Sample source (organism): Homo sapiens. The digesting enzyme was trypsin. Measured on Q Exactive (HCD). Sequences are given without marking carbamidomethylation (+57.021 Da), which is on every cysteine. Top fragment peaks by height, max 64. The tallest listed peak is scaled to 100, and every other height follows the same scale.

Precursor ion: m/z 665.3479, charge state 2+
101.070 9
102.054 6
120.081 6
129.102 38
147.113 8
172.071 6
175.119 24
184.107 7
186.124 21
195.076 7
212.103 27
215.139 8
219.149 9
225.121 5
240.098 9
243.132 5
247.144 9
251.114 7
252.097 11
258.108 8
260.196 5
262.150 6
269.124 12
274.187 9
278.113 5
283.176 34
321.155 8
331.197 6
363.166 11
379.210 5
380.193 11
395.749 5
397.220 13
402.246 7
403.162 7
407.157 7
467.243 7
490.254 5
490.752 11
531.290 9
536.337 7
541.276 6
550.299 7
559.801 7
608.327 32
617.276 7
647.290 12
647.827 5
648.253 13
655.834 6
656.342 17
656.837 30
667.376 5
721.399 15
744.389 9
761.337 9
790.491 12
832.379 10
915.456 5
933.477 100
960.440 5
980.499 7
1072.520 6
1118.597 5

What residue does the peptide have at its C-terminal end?
The residue is arginine (R).

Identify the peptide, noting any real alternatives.
1) NPGKPDGVNYIR, probability 99%

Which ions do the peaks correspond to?
| m/z | ion |
|---|---|
| 175.119 | y1 |
| 184.107 | a2 |
| 186.124 | int(GK) |
| 195.076 | b2-NH3 |
| 212.103 | b2 |
| 251.114 | b3-H2O |
| 252.097 | b3-NH3 |
| 269.124 | b3 |
| 278.113 | int(NY) |
| 283.176 | int(PGK) |
| 379.210 | b4-H2O |
| 380.193 | b4-NH3 |
| 397.220 | b4 |
| 467.243 | y8^2 |
| 531.290 | y9^2 |
| 559.801 | y10^2 |
| 608.327 | y11^2 |
| 656.342 | precursor-H2O^2 |
| 656.837 | precursor-NH3^2 |
| 721.399 | y6 |
| 933.477 | y8 |
| 1118.597 | y10 |

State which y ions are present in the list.
y1, y6, y8, y9, y10 and y11.

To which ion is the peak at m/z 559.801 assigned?
The m/z 559.801 peak is y10^2, meaning the last 10 residues (GKPDGVNYIR), charge 2+.

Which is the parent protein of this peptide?
Junctional adhesion molecule C (JAM3, Q9BX67), residues 284 to 295.

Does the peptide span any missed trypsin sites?
None.